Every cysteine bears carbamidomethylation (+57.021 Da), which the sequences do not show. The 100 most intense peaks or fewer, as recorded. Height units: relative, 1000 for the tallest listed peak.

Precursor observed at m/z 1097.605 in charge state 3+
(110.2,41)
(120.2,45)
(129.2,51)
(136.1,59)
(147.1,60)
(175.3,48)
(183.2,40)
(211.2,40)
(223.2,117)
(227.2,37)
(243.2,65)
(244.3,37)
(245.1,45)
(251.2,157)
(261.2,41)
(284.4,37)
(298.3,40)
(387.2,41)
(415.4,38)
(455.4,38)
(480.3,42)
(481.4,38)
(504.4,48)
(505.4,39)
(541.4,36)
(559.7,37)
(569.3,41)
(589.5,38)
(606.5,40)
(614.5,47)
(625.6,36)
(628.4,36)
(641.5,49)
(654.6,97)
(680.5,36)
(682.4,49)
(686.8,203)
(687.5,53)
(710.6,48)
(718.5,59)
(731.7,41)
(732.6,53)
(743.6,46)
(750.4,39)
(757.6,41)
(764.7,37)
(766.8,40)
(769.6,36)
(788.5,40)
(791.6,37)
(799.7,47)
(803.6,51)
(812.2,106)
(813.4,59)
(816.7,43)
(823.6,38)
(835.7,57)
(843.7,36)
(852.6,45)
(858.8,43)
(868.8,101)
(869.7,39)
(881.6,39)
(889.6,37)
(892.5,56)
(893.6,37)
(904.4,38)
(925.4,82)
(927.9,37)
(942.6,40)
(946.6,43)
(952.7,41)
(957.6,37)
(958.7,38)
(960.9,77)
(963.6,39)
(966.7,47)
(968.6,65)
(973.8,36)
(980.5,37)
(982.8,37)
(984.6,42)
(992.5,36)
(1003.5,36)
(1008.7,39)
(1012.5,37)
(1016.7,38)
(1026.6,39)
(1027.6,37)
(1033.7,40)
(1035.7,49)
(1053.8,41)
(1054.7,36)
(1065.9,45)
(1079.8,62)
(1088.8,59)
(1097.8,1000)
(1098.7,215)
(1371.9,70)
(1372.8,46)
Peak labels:
110.2,imm H
129.2,y1-H2O
136.1,imm Y
147.1,y1
223.2,b4^2 or a2
251.2,b2
480.3,y4
625.6,b11^2
686.8,y12^2
718.5,b6
803.6,y7
812.2,b14^2
868.8,b15^2
925.4,b16^2
960.9,b17^2
968.6,b8
1371.9,y12
1372.8,y12 13C
Shortlist: {"HIPPCIHIPLANVCILAPPM(ox)LNPIIYGIK": "very high, 99%"}
Mods: oxidation on M20
Bonds covered: 11 of 28
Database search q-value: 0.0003
Precursor neutral mass: 3289.793 Da

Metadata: Recorded for this sample: run type: standard; material: synthetic tryptic peptide pool. Fragmentation was carried out by HCD, with Orbitrap Fusion ETD as the instrument. Fragment m/z values are accurate only to about 0.5. Source: synthetic peptides.